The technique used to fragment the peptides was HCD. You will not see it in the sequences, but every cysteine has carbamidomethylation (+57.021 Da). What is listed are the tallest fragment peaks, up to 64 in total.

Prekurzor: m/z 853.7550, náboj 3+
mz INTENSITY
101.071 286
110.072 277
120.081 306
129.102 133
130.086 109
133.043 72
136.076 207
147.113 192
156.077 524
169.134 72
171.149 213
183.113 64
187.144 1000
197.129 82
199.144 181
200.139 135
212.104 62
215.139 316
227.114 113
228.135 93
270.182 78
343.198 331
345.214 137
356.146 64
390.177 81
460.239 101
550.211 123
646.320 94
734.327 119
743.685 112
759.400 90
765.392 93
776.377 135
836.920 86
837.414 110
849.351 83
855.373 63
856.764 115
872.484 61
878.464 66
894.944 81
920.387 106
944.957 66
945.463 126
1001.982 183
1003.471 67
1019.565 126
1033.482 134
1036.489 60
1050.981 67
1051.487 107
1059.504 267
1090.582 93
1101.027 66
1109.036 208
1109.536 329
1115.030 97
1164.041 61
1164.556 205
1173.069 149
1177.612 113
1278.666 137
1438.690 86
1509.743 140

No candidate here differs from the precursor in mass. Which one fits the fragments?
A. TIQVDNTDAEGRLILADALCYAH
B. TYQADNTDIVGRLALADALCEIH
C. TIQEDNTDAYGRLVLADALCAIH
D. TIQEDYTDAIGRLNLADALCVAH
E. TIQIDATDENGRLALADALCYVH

TIQVDNTDAEGRLILADALCYAH, option A.

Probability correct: 0.99
Ions assigned:
mz,ion
101.071,immonium Q
110.072,immonium H
133.043,immonium C(cam)
136.076,immonium Y
156.077,y1
187.144,a2
197.129,b2-H2O
200.139,QV-CO internal
215.139,b2
227.114,y2
228.135,QV internal
343.198,b3
390.177,y3
550.211,y4
734.327,y6
836.920,y15++
849.351,y7
920.387,y8
944.957,y17++
945.463,y17++ M+1
1001.982,y18++
1033.482,y9
1050.981,y19-NH3++
1051.487,y19-NH3++ M+1
1059.504,y19++
1109.036,y20++
1109.536,y20++ M+1
1164.041,y21-H2O++
1164.556,y21-NH3++
1173.069,y21++
1509.743,b14-NH3